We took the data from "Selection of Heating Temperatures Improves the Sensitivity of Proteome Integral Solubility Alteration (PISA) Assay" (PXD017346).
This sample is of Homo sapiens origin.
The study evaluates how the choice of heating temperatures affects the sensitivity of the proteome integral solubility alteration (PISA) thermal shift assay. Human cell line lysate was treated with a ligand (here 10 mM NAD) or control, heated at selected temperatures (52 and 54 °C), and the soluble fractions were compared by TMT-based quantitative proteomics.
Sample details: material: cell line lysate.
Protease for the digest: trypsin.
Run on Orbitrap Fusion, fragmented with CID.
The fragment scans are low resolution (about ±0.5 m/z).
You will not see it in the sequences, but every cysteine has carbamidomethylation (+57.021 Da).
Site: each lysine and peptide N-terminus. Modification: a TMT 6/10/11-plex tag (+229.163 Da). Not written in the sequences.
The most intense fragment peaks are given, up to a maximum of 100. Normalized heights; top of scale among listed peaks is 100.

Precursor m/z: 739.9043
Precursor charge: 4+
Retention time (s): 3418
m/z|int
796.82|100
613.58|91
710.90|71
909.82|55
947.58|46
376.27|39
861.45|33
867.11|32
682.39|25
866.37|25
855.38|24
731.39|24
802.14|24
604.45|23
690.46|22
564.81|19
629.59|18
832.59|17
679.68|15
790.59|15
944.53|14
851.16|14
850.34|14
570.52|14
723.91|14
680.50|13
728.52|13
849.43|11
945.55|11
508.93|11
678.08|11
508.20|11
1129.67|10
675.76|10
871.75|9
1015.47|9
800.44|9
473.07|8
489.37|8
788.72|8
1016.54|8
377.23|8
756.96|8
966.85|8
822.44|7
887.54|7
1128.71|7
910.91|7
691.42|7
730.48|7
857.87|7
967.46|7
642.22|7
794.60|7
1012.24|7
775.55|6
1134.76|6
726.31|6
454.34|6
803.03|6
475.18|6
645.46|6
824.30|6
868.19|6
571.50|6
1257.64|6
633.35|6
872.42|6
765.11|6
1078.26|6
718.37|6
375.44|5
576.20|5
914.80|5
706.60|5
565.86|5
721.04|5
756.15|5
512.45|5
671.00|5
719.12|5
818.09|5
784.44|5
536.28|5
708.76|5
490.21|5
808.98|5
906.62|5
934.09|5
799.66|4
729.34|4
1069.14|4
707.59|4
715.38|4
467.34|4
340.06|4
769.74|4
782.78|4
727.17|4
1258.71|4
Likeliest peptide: PFASVNVALETDEEPPDLIGGSIK (0.99)
Modifications: only the fixed ones | Chemical formula: C127[13C]8H216N28[15N]2O43 | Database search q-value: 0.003 | Protein: Attractin (ATRN, O75882) | Organism: Homo sapiens | Order taken from the database: P1-V5, N6-V7, L9-E10, T11-E13, P15-I19, G21-S22
Peaks accounted for:
376.27 → y_1 +K
489.37 → y_2 +I
633.35 → y_4 +GS
690.46 → y_5 +G
613.58 → y_10++
678.08 → y_11++ +E
850.34 → y_14++ +TDE
731.39 → b_5
944.53 → b_7 +NV
1015.47 → b_8 +A
1257.64 → b_10 +LE
629.59 → b_10++
802.14 → b_13++ +TDE
866.37 → b_14++ +E
728.52 → b_12-H2O++
564.81 → y_9++ or b_9++
377.23 → y_1 isotope
691.42 → y_5 isotope
1258.71 → b_10 isotope